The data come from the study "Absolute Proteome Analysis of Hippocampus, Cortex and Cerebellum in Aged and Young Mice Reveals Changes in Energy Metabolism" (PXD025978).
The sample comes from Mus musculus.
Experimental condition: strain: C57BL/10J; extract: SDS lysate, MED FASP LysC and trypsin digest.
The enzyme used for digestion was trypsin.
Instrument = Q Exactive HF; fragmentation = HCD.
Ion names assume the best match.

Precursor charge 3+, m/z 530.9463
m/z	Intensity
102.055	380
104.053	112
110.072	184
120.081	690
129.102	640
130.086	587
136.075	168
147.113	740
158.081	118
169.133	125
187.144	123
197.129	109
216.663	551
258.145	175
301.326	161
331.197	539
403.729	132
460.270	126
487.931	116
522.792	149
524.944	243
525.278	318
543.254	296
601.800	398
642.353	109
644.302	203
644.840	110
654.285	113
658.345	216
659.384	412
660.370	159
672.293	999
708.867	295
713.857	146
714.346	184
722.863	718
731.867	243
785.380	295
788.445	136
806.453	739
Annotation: 147.113 [y1 +K], 659.384 [y5], 806.453 [y6 +F], 403.729 [y6^2+], 460.270 [y7^2+ +L], 487.931 [y11^3+], 543.254 [b4], 672.293 [b5 +E], 785.380 [b6 +L], 601.800 [b9^2+ +FNR], 658.345 [b10^2+ +I], 722.863 [b11^2+ +E], 129.102 [y1-18], 130.086 [y1-17], 258.145 [y2-18], 642.353 [y5-17], 788.445 [y6-18], 654.285 [b5-18], 713.857 [b11-18^2+], 714.346 [b11-17^2+], 102.055 [a1], 644.302 [a5], 524.944 [prec-18^3+], 120.081 [imm. F], 525.278 [prec-18^3+ M+1]
Peptide: EREQELFNRIEK
Estimated probability: 99%
Monoisotopic mass: 1589.8162 Da | Precursor mass error: +0.6 ppm | From protein: RNA polymerase-associated protein RTF1 homolog (Rtf1, A2AQ19) | Species: Mus musculus | Observed mass: 1589.817 Da